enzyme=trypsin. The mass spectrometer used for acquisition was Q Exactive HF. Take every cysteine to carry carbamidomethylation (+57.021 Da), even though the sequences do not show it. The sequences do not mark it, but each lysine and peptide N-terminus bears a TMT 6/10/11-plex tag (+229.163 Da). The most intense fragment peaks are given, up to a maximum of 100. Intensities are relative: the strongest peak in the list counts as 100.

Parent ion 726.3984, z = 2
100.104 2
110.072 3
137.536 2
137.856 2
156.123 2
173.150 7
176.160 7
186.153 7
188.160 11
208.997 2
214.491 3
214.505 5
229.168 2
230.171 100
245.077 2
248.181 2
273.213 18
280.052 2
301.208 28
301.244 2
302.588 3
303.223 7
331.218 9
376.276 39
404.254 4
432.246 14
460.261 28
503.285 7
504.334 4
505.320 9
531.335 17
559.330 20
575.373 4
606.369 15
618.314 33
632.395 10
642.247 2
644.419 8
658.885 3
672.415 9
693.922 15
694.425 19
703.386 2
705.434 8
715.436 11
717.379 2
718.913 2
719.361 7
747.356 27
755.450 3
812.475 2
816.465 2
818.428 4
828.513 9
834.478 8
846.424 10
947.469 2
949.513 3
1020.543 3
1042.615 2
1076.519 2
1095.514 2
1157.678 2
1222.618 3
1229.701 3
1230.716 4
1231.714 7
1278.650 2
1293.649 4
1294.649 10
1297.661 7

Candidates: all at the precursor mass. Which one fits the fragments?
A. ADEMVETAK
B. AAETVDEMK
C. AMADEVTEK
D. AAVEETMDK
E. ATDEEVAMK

(C)
Match counts for b and y ions: 3 for A, 3 for B, 15 for C, 3 for D and 3 for E.

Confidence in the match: near certain, 99%
Marked peaks:
* 376.276 = y1
* 505.320 = y2
* 606.369 = y3
* 705.434 = y4
* 834.478 = y5
* 949.513 = y6
* 1020.543 = y7
* 301.208 = b1
* 432.246 = b2
* 503.285 = b3
* 618.314 = b4
* 747.356 = b5
* 846.424 = b6
* 947.469 = b7
* 1076.519 = b8
* 816.465 = y5-H2O
* 273.213 = a1
* 404.254 = a2
* 719.361 = a5
* 818.428 = a6
* 230.171 = whole tag